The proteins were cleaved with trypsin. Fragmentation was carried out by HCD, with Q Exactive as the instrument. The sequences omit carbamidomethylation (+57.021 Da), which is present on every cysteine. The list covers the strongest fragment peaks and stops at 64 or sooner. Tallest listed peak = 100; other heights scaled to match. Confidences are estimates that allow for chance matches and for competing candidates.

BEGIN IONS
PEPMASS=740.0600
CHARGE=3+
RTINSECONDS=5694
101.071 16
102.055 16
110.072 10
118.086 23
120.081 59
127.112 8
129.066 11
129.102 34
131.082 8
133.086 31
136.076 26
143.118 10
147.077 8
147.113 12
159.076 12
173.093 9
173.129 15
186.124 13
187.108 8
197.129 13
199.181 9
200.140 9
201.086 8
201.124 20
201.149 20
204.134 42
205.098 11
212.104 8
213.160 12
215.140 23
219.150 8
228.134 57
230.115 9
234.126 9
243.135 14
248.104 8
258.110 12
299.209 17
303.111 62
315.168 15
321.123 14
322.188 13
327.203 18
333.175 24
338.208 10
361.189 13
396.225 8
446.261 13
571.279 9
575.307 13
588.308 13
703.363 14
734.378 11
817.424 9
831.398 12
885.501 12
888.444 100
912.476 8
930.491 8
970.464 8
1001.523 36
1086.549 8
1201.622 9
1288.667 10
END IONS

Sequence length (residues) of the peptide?
21 residues long.

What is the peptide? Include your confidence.
GGLVNFTQISSLLGQQELEGK, probability 99%

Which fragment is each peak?
101.071 [immonium Q]; 102.055 [immonium E]; 120.081 [immonium F]; 129.102 [y1-H2O]; 147.113 [y1]; 173.129 [IS-CO internal]; 186.124 [y2-H2O]; 187.108 [y2-NH3]; 200.140 [a3]; 201.124 [IS internal]; 204.134 [y2]; 212.104 [TQ-H2O internal]; 213.160 [LV internal]; 215.140 [EL-CO internal]; 228.134 [b3]; 230.115 [TQ internal]; 243.135 [EL internal]; 258.110 [QE internal]; 299.209 [a4]; 315.168 [y3-H2O]; 327.203 [b4]; 333.175 [y3]; 361.189 [VNF internal]; 446.261 [y4]; 571.279 [b6-NH3]; 575.307 [y5]; 588.308 [b6]; 703.363 [y6]; 734.378 [prec-NH3^3]; 817.424 [b8]; 888.444 [y8]; 930.491 [b9]; 1001.523 [y9]; 1086.549 [b11-H2O]; 1201.622 [y11]; 1288.667 [y12]

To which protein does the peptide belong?
DNA-directed RNA polymerase subunit (AXG93_4542s1070, A0A176W301), residues 962 to 982 (other genes whose proteins hold it: 1).

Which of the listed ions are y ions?
y1, y2, y3, y4, y5, y6, y8, y9, y11 and y12.